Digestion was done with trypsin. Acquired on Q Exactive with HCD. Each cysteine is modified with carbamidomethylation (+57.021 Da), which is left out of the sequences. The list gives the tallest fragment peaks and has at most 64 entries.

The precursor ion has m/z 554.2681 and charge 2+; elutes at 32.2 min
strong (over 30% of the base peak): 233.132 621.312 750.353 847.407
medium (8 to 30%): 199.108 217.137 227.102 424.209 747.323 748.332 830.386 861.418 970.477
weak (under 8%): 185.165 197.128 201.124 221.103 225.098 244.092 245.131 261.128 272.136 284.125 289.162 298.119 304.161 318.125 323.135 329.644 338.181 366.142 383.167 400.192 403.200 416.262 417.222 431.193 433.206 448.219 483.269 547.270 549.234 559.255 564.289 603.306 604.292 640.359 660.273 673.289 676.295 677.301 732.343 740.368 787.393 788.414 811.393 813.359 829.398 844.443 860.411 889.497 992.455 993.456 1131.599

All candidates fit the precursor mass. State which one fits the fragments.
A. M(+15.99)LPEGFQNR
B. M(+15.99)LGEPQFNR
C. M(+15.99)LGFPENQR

Best fit: A
Compare the matched b and y ions: 8 for A, 5 for B and 4 for C.

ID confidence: 99%
Labelled peaks: 847.407 = y7; 233.132 = a2; 621.312 = y5; 750.353 = y6; 830.386 = y7-NH3; 199.108 = internal PE-CO; 424.209 = y7++; 227.102 = internal PE; 284.125 = internal PEG; 197.128 = b2-CH4SO; 732.343 = y6-H2O; 417.222 = y3; 272.136 = y2-NH3; 564.289 = y4; 261.128 = b2; 829.398 = y7-H2O; 289.162 = y2; 400.192 = y3-NH3; 559.255 = internal PEGFQ; 431.193 = internal PEGF